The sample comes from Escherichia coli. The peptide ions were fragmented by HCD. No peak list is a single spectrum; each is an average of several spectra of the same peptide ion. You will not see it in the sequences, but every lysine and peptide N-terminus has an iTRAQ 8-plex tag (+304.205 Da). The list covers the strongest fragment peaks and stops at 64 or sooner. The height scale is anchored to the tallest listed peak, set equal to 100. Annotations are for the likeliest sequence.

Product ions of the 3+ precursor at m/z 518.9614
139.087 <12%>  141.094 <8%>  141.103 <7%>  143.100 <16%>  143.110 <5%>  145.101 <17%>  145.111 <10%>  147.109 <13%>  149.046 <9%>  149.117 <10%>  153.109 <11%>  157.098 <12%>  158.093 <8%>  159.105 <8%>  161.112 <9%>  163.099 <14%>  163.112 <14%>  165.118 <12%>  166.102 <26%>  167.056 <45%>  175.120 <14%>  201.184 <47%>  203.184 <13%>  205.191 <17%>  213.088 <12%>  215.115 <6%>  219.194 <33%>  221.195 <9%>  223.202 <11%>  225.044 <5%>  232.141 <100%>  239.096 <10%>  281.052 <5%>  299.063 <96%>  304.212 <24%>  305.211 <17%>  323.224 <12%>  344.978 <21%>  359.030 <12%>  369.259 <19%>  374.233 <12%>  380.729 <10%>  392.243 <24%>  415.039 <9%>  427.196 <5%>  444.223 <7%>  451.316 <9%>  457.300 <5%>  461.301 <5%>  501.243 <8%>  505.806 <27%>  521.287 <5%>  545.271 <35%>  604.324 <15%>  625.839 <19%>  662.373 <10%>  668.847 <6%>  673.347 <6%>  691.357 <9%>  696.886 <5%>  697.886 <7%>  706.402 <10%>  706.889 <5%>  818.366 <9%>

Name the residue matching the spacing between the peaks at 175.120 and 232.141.
The interval measures 57.021 and matches glycine (G), residue mass 57.021.

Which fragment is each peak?
y1-NH3 158.093
y1 175.120
y2-NH3 215.115
y2 232.141
tag ion 305.211
b1^2 369.259
y4-NH3 427.196
y4 444.223
b4^2 505.806
y5 545.271
b7^2 662.373
y8 818.366

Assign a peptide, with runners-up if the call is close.
KTGN(+0.98)TPDGR, 99%

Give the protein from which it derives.
Formate acetyltransferase 1 (pflB, P09373), residues 616 to 624 (other genes whose proteins hold it: 1).

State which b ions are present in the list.
b1, b4 and b7.

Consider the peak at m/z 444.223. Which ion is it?
m/z 444.223: y4, the last 4 residues (PDGR), charge 1+.